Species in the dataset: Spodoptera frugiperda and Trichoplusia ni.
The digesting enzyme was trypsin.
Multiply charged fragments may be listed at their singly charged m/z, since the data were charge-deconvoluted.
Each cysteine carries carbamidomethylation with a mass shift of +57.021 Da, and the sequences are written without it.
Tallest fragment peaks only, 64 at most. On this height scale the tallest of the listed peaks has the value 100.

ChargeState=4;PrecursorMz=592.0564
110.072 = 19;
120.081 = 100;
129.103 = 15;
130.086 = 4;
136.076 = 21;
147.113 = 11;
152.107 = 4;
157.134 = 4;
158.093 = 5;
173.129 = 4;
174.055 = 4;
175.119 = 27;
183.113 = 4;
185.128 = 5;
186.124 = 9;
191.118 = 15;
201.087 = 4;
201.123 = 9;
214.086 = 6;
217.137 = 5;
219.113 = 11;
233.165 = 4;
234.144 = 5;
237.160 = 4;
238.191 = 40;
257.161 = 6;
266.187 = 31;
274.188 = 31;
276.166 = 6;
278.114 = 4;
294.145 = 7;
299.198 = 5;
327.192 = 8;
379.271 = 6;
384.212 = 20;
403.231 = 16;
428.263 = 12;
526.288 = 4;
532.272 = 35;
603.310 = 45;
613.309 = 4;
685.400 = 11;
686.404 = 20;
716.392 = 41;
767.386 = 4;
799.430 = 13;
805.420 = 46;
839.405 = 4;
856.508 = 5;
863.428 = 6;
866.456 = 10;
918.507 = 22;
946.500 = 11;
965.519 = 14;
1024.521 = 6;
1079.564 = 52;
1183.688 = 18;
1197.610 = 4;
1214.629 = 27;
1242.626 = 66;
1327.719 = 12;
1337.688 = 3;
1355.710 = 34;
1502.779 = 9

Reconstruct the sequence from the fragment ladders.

Charge 4+ and m/z 592.0564 put the neutral mass of the precursor at 2364.196 Da.

y ions in order from the C-terminus, measured from water plus a proton (19.018):
y1 175.119: +156.101 = R
y2 274.188: +99.069 = V
y3 403.231: +129.043 = E
y4 532.272: +129.041 = E
y5 603.310: +71.038 = A
y6 716.392: +113.082 = L/I
y7 863.428: +147.036 = M(+15.99)
Subtracting the last y ion from MH+: 1501.78 = a gap, left open

The b series goes from the N-terminus, and its starting value is a proton (1.007):
b2 219.113: +218.106 = a gap, perhaps A + F
b 767.386: +548.273 = a gap, left open
b 866.456: +99.070 = V
b 965.519: +99.063 = V
b 1079.564: +114.045 = N
b 1242.626: +163.062 = Y
b 1355.710: +113.084 = L/I
b 1502.779: +147.069 = F

Combined: (218.106 Da)(548.273 Da)VVNYLFM[Oxidation]LAEEVR. These steps give only the mass of each gap. Mass does not tell L from I, so L stands for either.

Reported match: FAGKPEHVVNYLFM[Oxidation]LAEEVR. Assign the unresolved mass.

FA weighs 218.106, for the gap of 218.106.
GKPEH weighs 548.271, for the gap of 548.273.
Whole peptide: calculated 2364.194 Da, measured 2364.196.

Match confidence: 99%
Fragment ions: 175.119 is y1+, 274.188 is y2+, 403.231 is y3+, 532.272 is y4+, 603.310 is y5+, 716.392 is y6+, 863.428 is y7+, 219.113 is b2+, 767.386 is b7+, 866.456 is b8+, 965.519 is b9+, 1079.564 is b10+, 1242.626 is b11+, 1355.710 is b12+, 1502.779 is b13+, 158.093 is y1-NH3+, 257.161 is y2-NH3+, 799.430 is y7-CH4SO+, 946.500 is y8-CH4SO+, 191.118 is a2+, 1214.629 is a11+, 1327.719 is a12+, 157.134 is internal LA-CO, 185.128 is internal LA, 186.124 is internal GK, 201.087 is internal AE, 278.114 is internal NY, 110.072 is immonium H, 120.081 is immonium F, 136.076 is immonium Y